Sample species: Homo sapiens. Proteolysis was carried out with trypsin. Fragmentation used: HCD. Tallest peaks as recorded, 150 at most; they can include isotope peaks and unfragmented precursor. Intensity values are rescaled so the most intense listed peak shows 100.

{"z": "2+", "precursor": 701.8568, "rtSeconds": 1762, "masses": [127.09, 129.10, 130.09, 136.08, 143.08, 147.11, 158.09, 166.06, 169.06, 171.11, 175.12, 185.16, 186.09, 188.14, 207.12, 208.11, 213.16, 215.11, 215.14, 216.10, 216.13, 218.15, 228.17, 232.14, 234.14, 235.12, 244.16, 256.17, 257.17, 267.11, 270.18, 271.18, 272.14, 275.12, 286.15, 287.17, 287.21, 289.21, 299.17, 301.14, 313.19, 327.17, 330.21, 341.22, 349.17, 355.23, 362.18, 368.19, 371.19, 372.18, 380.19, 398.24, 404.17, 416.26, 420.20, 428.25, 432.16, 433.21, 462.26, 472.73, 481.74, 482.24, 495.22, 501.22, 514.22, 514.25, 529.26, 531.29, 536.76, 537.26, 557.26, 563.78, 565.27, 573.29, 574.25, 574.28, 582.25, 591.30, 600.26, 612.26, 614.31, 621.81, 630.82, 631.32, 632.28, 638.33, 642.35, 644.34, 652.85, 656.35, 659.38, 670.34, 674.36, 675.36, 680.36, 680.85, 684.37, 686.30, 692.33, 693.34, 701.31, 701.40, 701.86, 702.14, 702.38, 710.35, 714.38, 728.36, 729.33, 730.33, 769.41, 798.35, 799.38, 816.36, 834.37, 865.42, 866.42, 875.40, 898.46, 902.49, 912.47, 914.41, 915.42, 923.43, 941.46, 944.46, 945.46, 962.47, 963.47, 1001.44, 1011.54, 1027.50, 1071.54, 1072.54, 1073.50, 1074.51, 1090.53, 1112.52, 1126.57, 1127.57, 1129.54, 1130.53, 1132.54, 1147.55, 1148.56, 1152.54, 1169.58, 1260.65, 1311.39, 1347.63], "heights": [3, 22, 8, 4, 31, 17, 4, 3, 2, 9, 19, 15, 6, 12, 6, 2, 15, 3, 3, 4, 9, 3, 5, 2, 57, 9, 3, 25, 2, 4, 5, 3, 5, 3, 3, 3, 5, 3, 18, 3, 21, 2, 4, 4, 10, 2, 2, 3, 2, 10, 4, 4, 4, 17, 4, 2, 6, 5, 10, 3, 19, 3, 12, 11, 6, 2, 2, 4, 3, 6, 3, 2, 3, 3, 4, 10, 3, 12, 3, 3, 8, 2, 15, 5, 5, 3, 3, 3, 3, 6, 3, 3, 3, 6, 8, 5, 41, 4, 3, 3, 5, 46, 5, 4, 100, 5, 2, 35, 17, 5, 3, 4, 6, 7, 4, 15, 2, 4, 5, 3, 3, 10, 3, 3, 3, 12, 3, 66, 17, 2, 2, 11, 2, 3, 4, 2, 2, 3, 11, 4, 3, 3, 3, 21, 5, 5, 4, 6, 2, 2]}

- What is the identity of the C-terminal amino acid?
  It is lysine (K).

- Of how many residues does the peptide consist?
  12 residues in total.

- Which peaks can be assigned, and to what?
  y1-H2O at 129.10, y1-NH3 at 130.09, b1 at 143.08, y1 at 147.11, int(GQ-CO) at 158.09, int(LG) at 171.11, int(GQ) at 186.09, int(PH-CO) at 207.12, y2-H2O at 216.13, a2 at 228.17, y2 at 234.14, int(PH) at 235.12, b2 at 256.17, b2 iso1 at 257.17, int(HE) at 267.11, int(HH) at 275.12, int(LGQ) at 299.17, b3 at 313.19, y3 at 349.17, int(HEL-H2O) at 362.18, int(PHH) at 372.18, int(HEL) at 380.19, int(HHE) at 404.17, int(GQPH) at 420.20, y7^2 at 433.21, y4 at 462.26, y8-H2O^2 at 472.73, y8^2 at 481.74, y8^2 iso1 at 482.24, int(HELD) at 495.22, int(PHHE) at 501.22, y9-H2O^2 at 536.76, y9-NH3^2 at 537.26, y10-H2O^2 at 565.27, y5-H2O at 573.29, y10^2 at 574.28, y5 at 591.30, int(PHHEL) at 614.31, y11-H2O^2 at 621.81, y11^2 at 630.82, y11^2 iso1 at 631.32, b6 at 675.36, precursor^2 at 701.86, y6-H2O at 710.35, y6 at 728.36, int(PHHELD) at 729.33, int(PHHELD) iso1 at 730.33, y7 at 865.42, y7 iso1 at 866.42, b8 at 941.46, y8-H2O at 944.46, y8-H2O iso1 at 945.46, y8 at 962.47, y8 iso1 at 963.47, y9-NH3 at 1073.50, y9-NH3 iso1 at 1074.51, y9 at 1090.53, y10-H2O at 1129.54, y10-NH3 at 1130.53, y10 at 1147.55, y10 iso1 at 1148.56, b10-NH3 at 1152.54, b10 at 1169.58

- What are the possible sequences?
  [+43.0058]-VLGQPHHELDSK (firm)

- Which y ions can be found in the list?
  y1, y2, y3, y4, y5, y6, y7, y8, y9, y10 and y11.

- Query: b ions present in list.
  b1, b2, b3, b6, b8 and b10.

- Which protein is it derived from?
  RNA-binding protein Musashi homolog 2 (MSI2, Q96DH6), residues 78 to 89.

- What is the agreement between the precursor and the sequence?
  The error is -0.7 ppm, given a calculated m/z of 701.8573.